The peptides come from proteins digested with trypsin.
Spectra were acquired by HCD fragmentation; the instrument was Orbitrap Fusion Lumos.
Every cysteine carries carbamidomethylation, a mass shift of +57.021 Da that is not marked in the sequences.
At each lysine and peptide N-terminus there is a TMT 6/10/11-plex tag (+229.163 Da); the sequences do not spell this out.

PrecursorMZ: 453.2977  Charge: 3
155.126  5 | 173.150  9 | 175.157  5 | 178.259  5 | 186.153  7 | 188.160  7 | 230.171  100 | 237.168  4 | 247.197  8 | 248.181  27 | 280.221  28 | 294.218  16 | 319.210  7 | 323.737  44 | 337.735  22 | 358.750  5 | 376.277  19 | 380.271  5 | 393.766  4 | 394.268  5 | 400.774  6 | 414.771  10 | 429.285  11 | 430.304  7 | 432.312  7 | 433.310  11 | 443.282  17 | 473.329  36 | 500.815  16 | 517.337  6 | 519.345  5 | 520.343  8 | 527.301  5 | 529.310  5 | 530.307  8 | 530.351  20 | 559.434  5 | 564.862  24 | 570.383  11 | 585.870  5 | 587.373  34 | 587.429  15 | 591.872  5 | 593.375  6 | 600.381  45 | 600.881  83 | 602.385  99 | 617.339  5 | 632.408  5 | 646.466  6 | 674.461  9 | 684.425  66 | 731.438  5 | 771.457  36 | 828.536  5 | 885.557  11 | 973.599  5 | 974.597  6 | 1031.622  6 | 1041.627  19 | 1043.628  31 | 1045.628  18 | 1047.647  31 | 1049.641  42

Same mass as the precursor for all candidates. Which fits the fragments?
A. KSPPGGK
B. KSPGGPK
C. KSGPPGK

KSPGGPK, candidate B.

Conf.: 99%
Interpreted peaks: intact tag 230.17; y2++ 237.17; b1++ 294.22; b2++ 337.74; y1 376.28; b4++ 414.77; b5++ 443.28; y2 473.33; y3 530.35; a1 559.43; y4 587.37; b1 587.43; a2 646.47; b2 674.46; y5 684.43; y6 771.46; b4 828.54; b5 885.56